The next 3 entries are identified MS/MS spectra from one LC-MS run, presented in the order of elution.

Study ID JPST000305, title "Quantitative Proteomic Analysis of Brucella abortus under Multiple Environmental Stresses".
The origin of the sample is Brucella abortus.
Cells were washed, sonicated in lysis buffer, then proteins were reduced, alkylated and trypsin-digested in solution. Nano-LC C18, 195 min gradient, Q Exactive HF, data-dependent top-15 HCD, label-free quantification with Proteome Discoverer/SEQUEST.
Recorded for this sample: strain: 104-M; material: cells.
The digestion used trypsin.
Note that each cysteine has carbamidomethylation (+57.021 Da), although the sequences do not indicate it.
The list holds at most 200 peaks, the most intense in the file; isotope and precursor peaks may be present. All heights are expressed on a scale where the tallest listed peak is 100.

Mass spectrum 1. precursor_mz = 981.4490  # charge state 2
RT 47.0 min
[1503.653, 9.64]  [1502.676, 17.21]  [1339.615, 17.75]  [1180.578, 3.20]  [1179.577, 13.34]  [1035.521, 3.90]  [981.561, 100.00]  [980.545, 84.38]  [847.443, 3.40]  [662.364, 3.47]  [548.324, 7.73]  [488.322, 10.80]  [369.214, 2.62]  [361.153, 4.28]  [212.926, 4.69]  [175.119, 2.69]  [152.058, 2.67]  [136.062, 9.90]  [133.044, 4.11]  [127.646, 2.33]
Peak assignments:
y1 175.119
y4 548.324
y5 662.364
y7 847.443
y9 1035.521
y11 1179.577
y12 1339.615
y13 1502.676
b3 361.153
Imm-C(cam) 133.044
y11+i 1180.578
Peptide: SICVYCGSSTGQNPLYR
How sure: high, 99%
Modifications: only the fixed ones
Error: +3.2 ppm
Residues whose order the peaks leave open: S1-C3, G7-S8, S9-T10, G11-Q12, P14-Y16

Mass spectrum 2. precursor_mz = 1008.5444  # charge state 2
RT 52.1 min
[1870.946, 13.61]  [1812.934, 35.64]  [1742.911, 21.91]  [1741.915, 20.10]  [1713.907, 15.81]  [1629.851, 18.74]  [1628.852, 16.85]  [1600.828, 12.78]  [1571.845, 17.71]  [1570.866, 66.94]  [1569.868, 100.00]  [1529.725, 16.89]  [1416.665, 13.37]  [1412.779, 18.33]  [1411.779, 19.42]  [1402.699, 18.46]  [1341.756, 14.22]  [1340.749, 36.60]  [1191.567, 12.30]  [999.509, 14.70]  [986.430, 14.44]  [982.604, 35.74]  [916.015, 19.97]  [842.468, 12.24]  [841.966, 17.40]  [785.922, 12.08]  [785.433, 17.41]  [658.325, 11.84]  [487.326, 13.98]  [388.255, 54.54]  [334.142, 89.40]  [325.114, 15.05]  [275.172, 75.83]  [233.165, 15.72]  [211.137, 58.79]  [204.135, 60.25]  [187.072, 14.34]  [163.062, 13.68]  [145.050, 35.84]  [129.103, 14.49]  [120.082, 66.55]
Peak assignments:
y2 204.135
y3 275.172
y4 388.255
y5 487.326
y9 982.604
y13 1340.749
y14 1411.779
y16 1569.868
y16²⁺ 785.433
y17²⁺ 841.966
b2 187.072
b3 334.142
b14 1416.665
b16 1628.852
b17 1741.915
b18 1812.934
y1-H2O 129.103
b7-H2O 658.325
a16 1600.828
Imm-F 120.082
y17²⁺+i 842.468
y13+i 1341.756
y14+i 1412.779
y16+i 1570.866
b16+i 1629.851
b17+i 1742.911
Peptide: GEFIGTAGSVDRPEIVLAGK
How sure: high, 99%
Modifications: none
Error: +2.7 ppm
Residues whose order the peaks leave open: G1-E2, G5-T6, G8-D11, R12-E14, G19-K20

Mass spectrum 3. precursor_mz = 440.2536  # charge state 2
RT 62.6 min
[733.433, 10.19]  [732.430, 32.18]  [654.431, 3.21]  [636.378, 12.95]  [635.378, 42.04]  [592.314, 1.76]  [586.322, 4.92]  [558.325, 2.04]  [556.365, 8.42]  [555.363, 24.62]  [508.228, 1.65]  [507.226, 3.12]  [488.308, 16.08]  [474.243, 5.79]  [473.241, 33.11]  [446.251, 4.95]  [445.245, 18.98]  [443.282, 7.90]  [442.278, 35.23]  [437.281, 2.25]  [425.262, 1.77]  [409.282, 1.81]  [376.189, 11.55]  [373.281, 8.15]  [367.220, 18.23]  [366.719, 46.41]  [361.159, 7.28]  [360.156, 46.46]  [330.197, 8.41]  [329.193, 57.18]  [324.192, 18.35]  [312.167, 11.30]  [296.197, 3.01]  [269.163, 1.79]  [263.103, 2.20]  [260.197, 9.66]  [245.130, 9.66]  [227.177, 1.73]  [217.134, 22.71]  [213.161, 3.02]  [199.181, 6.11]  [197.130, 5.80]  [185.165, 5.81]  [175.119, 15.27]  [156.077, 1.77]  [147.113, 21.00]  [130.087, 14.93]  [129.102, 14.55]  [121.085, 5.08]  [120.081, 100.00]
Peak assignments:
y1 147.113
y2 260.197
y3 373.281
y4 488.308
y5 635.378
y6 732.430
y6²⁺ 366.719
b2 245.130
b4 507.226
y1-H2O 129.102
y1-NH3 130.087
a2 217.134
internal II-CO 199.181
internal II 227.177
internal FD 263.103
internal PFD 360.156
internal FDI 376.189
internal PFDI 473.241
internal PFDII 586.322
Imm-F 120.081
Imm-F+i 121.085
internal PFD+i 361.159
y6²⁺+i 367.220
internal PFDI+i 474.243
b4+i 508.228
y5+i 636.378
y6+i 733.433
Peptide: FPFDIIK
How sure: high, 99%
Modifications: none
Error: +2.8 ppm
Residues whose order the peaks leave open: none